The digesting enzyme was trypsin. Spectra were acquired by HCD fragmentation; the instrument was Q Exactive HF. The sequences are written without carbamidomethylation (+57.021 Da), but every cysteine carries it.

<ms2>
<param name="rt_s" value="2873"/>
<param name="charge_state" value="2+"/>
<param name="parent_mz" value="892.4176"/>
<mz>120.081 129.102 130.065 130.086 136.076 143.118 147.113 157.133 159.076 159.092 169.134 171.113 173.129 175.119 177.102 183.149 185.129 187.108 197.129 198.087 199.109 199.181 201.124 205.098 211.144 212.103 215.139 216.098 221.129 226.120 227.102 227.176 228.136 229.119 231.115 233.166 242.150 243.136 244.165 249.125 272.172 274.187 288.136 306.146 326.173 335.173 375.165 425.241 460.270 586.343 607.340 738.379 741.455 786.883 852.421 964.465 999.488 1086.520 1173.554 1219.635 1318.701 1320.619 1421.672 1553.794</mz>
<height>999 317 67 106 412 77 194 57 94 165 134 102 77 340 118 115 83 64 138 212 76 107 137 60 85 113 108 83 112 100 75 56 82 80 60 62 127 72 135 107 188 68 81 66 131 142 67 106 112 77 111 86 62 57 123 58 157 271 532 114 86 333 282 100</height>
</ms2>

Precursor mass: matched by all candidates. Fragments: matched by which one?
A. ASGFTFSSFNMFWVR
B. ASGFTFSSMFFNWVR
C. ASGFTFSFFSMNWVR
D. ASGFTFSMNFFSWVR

A (ASGFTFSSFNMFWVR).

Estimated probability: 0.99
Ions assigned: 120.081 imm. F, 159.076 b2, 159.092 imm. W, 175.119 y1, 177.102 int GF-CO, 198.087 b3-H2O, 205.098 int GF, 216.098 b3, 221.129 int FT-CO, 231.115 int FT-H2O, 249.125 int FT, 274.187 y2, 288.136 int GFT-H2O, 306.146 int GFT, 460.270 y3, 607.340 y4, 738.379 y5, 852.421 y6, 999.488 y7, 1086.520 y8, 1173.554 y9, 1320.619 y10, 1421.672 y11